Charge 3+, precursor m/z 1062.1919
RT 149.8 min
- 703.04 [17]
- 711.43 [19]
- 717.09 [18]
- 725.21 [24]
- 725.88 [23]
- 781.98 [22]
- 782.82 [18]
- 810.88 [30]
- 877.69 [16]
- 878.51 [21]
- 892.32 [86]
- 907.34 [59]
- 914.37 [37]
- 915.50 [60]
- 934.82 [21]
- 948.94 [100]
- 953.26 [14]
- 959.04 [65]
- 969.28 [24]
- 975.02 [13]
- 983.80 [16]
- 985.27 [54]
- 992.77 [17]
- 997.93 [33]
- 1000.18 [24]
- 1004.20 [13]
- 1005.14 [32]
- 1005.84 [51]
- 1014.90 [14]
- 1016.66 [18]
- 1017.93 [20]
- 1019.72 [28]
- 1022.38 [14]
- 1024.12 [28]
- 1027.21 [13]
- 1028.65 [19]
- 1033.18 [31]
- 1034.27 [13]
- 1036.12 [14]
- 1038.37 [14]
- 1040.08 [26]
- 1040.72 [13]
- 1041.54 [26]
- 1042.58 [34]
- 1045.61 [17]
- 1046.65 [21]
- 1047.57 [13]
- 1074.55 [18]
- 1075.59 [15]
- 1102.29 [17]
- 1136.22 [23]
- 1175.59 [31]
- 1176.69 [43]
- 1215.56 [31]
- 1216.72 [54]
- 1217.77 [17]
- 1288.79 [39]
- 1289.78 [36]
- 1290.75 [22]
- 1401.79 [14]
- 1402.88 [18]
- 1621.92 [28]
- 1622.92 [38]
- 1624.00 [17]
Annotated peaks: 948.94: b13++, 892.32: b12++, 915.50: b5+, 1216.72: b7+, 985.27: y18++, 1005.84: b14++, 1288.79: y12+, 914.37: y9+, 1289.78: y12+ iso1, 1042.58: y19++, 1175.59: y11+, 1621.92: y15+, 725.88: b9++, 1074.55: y10+, 1217.77: b7+ iso1, 1401.79: y13+
Peptide: (+229.16)-DYEFMWN(+0.98)PHLGYILTC(+57.02)PSNLGTGLR [65%]; or (+229.16)-DYEFMWNPHLGYILTC(+57.02)PSNLGTGLR with an M+1 precursor [15%]; or anything else [20%]
Neutral mass: 3183.554 Da

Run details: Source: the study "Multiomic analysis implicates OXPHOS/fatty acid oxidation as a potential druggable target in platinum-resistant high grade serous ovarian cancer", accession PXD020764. The sample is from Homo sapiens. The sample: material: cells; health: high grade serous ovarian cancer; extract: acetyl-lysine peptide enrichment (acetylome); multiplexed conditions: cell line pairs (platinum-sensitive and resistant), carboplatin 8 h, 24 h or vehicle, plus bridge channel. For digestion, trypsin was used. Run on Orbitrap Fusion, fragmented with CID. Low-resolution MS/MS; allow 0.5 m/z on fragment masses.